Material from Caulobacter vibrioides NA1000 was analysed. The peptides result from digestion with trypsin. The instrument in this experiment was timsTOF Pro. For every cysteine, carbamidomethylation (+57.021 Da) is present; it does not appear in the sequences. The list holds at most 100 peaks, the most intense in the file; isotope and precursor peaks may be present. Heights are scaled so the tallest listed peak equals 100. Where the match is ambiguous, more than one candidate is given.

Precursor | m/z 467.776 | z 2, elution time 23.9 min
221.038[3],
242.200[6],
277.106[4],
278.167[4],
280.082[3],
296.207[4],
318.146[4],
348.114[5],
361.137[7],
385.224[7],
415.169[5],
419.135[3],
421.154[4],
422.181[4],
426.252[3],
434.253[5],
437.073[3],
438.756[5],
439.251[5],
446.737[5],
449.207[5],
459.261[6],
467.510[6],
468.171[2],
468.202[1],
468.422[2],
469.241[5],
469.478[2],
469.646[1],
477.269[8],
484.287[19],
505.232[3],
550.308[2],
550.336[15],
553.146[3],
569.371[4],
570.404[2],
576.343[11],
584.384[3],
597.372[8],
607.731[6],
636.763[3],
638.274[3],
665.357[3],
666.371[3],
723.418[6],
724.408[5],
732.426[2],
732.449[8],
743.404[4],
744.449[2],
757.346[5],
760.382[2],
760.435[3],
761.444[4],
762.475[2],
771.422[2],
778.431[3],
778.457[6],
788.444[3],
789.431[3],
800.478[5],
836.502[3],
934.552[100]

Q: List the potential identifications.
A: RIDVIYR - 99%

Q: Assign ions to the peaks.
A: precursor (934.552) | b4 (484.287) | y4 (550.336) | b5 (597.372) | b3 (385.224) | precursor-NH3^2 (459.261) | a2 (242.200) | b6-NH3 (743.404) | b6 (760.435) | y5 (665.357)

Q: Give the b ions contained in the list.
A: b3, b4, b5 and b6.

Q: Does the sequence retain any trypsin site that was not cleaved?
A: 1, after R1.

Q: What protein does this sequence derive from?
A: Circularly permuted ATP-grasp type 2 protein (CCNA_01674, A0A0H3C758), residues 287 to 293.

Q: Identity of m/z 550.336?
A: Ion: y4. m/z: 550.336. Corresponds to the last 4 residues (VIYR), charge 1+.